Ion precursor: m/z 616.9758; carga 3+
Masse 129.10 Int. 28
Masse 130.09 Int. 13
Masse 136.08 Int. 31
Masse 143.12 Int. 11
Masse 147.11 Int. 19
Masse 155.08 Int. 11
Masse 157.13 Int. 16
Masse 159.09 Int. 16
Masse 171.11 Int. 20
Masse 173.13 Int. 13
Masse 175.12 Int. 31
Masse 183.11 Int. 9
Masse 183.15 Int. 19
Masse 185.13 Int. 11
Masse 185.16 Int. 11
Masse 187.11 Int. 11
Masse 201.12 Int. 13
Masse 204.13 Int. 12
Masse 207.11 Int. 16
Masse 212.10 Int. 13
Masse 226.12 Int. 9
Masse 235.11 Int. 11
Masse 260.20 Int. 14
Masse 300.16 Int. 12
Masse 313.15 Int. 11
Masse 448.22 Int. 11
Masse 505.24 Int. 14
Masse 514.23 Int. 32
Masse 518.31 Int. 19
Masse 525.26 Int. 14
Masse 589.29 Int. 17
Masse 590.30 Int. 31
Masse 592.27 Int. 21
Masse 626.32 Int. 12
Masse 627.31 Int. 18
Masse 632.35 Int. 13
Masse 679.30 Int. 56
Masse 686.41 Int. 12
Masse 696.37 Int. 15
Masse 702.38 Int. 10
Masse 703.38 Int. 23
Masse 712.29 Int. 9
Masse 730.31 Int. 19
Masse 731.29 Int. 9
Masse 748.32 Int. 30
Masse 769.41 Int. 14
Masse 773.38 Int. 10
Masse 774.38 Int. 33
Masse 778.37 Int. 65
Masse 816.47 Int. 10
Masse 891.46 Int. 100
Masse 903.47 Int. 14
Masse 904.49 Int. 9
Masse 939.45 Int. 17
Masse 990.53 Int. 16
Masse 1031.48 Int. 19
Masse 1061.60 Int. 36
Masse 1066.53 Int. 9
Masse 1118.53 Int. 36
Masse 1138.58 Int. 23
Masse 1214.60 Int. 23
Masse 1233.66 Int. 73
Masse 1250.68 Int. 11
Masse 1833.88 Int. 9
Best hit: FSPNTSNPIIVSSGWDK
Certainty: 99%
Chemical formula: C83H125N21O27
Calculated monoisotopic mass: 1847.9054 Da
Mass error: +0.1 ppm
Explained intensity: 36%
Backbone bonds with an ion: 9 of 16
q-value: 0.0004
Order not shown by the fragments: F1-S2, P3-N7, P8-I9, W15-D16
Explained peaks: y8 = 891.46; y7 = 778.37; y6 = 679.30; PNTSN internal = 514.23; b7 = 748.32; y1-H2O = 129.10; y5 = 592.27; y1 = 147.11; b7-H2O = 730.31; W immonium = 159.09; a2 = 207.11; y4 = 505.24; y1-NH3 = 130.09; b2 = 235.11; PNT internal = 313.15; y3 = 448.22

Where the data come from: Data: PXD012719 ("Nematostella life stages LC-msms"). The material is from Nematostella vectensis. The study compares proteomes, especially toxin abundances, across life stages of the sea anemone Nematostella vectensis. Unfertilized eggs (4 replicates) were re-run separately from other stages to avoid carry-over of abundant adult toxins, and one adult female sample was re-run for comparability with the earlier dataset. Eggs dejellied with cysteine; lysis in 8 M urea/ammonium bicarbonate, DTT/iodoacetamide, trypsin digestion, C18 StageTip desalting; nanoUHPLC 180-min gradient on 50 cm PepMap C18, Q Exactive Plus, data-dependent top-15 HCD. Enzyme used for proteolysis: trypsin. The peak lists were processed by MaxQuant, which moves fragments of known charge to their 1+ m/z.